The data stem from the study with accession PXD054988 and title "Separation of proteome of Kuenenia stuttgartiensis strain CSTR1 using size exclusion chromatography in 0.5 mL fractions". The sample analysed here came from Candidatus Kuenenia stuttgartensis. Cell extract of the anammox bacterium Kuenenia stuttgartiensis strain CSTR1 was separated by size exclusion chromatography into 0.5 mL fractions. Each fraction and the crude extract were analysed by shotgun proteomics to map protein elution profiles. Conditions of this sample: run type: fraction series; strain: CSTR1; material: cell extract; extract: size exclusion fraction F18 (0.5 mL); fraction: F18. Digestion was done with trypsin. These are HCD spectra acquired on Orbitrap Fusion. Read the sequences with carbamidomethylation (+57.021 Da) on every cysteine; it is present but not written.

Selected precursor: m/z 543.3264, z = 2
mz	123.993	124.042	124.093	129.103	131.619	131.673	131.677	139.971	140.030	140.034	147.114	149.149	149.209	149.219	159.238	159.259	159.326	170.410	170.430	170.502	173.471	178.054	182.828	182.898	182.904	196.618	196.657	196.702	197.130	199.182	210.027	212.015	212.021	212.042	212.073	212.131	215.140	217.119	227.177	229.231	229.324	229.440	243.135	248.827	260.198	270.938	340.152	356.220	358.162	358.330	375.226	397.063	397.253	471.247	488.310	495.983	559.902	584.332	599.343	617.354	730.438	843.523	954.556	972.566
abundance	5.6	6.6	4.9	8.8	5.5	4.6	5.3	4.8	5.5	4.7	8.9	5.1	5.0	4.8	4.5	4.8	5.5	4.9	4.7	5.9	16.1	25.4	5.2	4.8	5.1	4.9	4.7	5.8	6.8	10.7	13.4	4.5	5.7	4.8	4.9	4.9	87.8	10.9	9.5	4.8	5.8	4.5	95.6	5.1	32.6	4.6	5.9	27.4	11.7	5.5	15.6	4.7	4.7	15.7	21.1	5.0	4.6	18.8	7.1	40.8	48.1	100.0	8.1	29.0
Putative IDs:
#1 LELLELDLK, near certain, 99%
Theoretical neutral mass: 1084.6380 Da
Precursor error: +0.2 ppm
Taxon: Kuenenia stuttgartiensis
Precursor neutral mass: 1084.638 Da
Order not shown by the fragments: none
Ions assigned: y7 (843.523) | b2 (243.135) | a2 (215.140) | y6 (730.438) | y5 (617.354) | y2 (260.198) | y8 (972.566) | b3 (356.220) | y4 (488.310) | internal LELD (471.247) | y3 (375.226) | internal ELD (358.162) | internal LL-CO (199.182) | internal LL (227.177) | y1 (147.114) | y1-H2O (129.103) | y8-H2O (954.556) | y5-H2O (599.343) | internal ELD-H2O (340.152)